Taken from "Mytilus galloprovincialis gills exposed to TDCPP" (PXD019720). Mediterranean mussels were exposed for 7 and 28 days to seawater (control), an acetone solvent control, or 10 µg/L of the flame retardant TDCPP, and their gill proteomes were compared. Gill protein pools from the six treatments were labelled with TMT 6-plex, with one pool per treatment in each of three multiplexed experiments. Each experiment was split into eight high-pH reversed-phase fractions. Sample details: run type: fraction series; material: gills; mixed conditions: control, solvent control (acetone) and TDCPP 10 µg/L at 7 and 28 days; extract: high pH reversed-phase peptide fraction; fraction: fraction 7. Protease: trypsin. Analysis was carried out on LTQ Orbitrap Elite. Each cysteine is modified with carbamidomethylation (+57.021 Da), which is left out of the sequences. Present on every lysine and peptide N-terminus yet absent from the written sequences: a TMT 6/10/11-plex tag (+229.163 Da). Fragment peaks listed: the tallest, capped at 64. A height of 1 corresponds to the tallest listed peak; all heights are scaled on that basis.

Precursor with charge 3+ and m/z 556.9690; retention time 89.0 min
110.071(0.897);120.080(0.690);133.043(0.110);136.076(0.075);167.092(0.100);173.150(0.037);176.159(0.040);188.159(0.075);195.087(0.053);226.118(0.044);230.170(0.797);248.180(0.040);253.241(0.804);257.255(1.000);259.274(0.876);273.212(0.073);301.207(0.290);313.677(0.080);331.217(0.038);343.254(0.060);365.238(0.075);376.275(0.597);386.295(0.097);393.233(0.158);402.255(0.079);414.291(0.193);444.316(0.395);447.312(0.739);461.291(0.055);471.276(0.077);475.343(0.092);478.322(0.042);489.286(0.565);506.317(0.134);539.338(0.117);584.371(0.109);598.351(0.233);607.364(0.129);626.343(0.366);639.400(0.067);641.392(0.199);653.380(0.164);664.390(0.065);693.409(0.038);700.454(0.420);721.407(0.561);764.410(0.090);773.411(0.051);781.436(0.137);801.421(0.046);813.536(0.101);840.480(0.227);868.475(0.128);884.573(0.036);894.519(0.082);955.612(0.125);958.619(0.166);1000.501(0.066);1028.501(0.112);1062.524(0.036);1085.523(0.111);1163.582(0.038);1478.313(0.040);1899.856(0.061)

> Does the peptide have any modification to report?
The answer is no.

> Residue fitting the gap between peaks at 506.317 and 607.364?
Gap 101.047: threonine (T), residue mass 101.048.

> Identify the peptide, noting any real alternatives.
YLTGGFCGHAK
Probability: 0.99
Other contenders: none

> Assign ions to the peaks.
imm. H 110.071 | imm. F 120.080 | imm. C(cam) 133.043 | imm. Y 136.076 | intact tag 230.170 | a1 365.238 | y1 376.275 | b1 393.233 | y2 447.312 | a2 478.322 | b2 506.317 | y3 584.371 | b3 607.364 | y4 641.392 | b4 664.390 | a5 693.409 | b5 721.407 | y5 801.421 | a6 840.480 | b6 868.475 | b7 1028.501 | y8 1062.524 | b8 1085.523 | y9 1163.582

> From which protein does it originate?
Retinal-binding protein (MGAL_10B058381, A0A8B6G2I6), residues 89 to 99; it is shared, with other genes numbering 2.

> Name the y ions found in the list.
y1, y2, y3, y4, y5, y8 and y9.

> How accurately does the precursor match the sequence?
Against the calculated m/z of 556.9693, the error is -0.5 ppm.

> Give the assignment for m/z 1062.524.
m/z 1062.524 is labelled y8, which refers to the last 8 residues (GGFCGHAK), charge 1+.